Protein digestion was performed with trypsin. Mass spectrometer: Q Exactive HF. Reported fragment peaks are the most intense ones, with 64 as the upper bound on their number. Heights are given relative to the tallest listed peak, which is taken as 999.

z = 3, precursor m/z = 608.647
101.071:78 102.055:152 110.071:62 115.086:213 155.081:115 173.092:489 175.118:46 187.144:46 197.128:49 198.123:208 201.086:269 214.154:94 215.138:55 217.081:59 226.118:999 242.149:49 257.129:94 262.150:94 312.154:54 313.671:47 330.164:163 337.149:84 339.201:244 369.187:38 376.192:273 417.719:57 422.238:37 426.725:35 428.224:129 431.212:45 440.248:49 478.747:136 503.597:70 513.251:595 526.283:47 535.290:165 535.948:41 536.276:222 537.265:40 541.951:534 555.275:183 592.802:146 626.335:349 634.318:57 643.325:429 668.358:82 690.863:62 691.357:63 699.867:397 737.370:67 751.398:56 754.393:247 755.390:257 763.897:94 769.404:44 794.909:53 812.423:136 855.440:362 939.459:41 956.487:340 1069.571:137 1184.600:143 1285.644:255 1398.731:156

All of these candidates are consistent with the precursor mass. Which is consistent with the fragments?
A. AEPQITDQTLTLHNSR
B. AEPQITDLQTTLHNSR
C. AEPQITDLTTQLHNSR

C, which is AEPQITDLTTQLHNSR.

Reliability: confident, 99%
Fragment ions: imm Q at 101.071, imm E at 102.055, imm H at 110.071, a2+ at 173.092, y1+ at 175.118, int. IT-CO at 187.144, int. IT-H2O at 197.128, int. PQ-CO at 198.123, b2+ at 201.086, int. QI-CO at 214.154, int. IT at 215.138, int. TD at 217.081, int. PQ at 226.118, int. QI at 242.149, y4++ at 257.129, y2+ at 262.150, int. ITD-H2O at 312.154, y5++ at 313.671, int. ITD at 330.164, int. PQI at 339.201, y6-NH3++ at 369.187, y3+ at 376.192, y7++ at 428.224, int. TDLT at 431.212, int. PQIT at 440.248, y8++ at 478.747, y4+ at 513.251, y9-H2O++ at 526.283, y9++ at 535.290, y14+++ at 541.951, int. PQITD at 555.275, y10++ at 592.802, y5+ at 626.335, y11-H2O++ at 634.318, y11++ at 643.325, int. PQITDL at 668.358, y12-H2O++ at 690.863, y12-NH3++ at 691.357, y12++ at 699.867, y6-NH3+ at 737.370, y6+ at 754.393, y13-NH3++ at 755.390, y13++ at 763.897, y14++ at 812.423, y7+ at 855.440, y8-NH3+ at 939.459, y8+ at 956.487, y9+ at 1069.571, y10+ at 1184.600, y11+ at 1285.644, y12+ at 1398.731